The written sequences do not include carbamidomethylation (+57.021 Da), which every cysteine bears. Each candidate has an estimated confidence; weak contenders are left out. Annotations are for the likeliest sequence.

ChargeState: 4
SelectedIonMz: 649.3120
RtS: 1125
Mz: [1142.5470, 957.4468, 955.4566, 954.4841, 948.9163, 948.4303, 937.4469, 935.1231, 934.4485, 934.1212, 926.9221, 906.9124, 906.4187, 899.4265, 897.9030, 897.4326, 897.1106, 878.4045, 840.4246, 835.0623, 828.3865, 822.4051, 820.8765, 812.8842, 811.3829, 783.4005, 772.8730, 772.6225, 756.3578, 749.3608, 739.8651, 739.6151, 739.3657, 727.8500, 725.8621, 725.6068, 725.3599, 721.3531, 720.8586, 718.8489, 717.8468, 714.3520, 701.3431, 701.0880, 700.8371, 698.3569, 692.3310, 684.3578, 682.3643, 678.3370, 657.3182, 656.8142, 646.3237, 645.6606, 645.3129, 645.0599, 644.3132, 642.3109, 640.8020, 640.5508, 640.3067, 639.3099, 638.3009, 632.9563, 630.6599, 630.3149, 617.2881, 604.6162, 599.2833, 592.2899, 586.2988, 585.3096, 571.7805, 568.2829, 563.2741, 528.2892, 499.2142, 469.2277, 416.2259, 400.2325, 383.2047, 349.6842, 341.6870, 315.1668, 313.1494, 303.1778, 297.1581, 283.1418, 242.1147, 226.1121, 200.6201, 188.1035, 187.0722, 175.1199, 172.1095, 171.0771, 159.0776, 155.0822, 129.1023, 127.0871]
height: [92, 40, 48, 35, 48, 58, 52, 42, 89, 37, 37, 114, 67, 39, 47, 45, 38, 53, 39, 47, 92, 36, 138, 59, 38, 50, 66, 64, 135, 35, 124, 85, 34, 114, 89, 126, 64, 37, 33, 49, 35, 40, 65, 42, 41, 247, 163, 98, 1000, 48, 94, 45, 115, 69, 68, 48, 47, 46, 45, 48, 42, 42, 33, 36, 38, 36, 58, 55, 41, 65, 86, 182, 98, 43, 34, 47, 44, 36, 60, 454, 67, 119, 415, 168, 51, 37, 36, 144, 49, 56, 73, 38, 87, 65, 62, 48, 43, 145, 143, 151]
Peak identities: 175.1199 y1 +R; 303.1778 y3 +GA; 400.2325 y4 +P; 200.6201 y4++; 528.2892 y5 +Q; 585.3096 y6 +G; 682.3643 y7 +P; 341.6870 y7++; 783.4005 y8 +T; 840.4246 y9 +G; 954.4841 y10 +N; 617.2881 y27++++; 315.1668 b3 +KGE; 657.3182 b7; 714.3520 b8 +G; 828.3865 b9 +N; 1142.5470 b12 +KGE; 571.7805 b12++; 656.8142 b14++ +P[Oxidation]G; 692.3310 b15++ +A; 727.8500 b16++ +A; 756.3578 b17++ +G; 820.8765 b18++ +E; 906.4187 b20++ +NG; 604.6162 b20+++; 638.3009 b21+++ +T; 383.2047 y4-NH3; 937.4469 y10-NH3; 469.2277 y10-NH3++; 717.8468 y16-H2O++; 297.1581 b3-H2O; 568.2829 b6-H2O; 639.3099 b7-H2O; 718.8489 b16-H2O++; 897.9030 b20-NH3++; 948.4303 b21-NH3++; 645.0599 p-NH3++++; 127.0871 int(PG-CO); 155.0822 int(PG); 159.0776 int(GT); 171.0771 int(P[Oxidation]G); 187.0722 int(GE); 242.1147 int(P[Oxidation]GA); 283.1418 int(PGQ); 313.1494 int(P[Oxidation]GAA); 499.2142 int(P[Oxidation]GAAGE); 645.3129 p-NH3++++ 13C; 906.9124 b20++ 13C
Possible identities: {"KGEP[Oxidation]GTAGNKGEP[Oxidation]GAAGENGTPGQPGAR": "medium"}
Neutral mass: 2593.219 Da

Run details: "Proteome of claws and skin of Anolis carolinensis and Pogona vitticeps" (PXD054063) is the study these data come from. Organisms in this study: Anolis carolinensis and Pogona vitticeps. The sample: material: back skin. Proteins were proteolysed with trypsin. Instrument used: Orbitrap Exploris 480. Fragmentation used: HCD.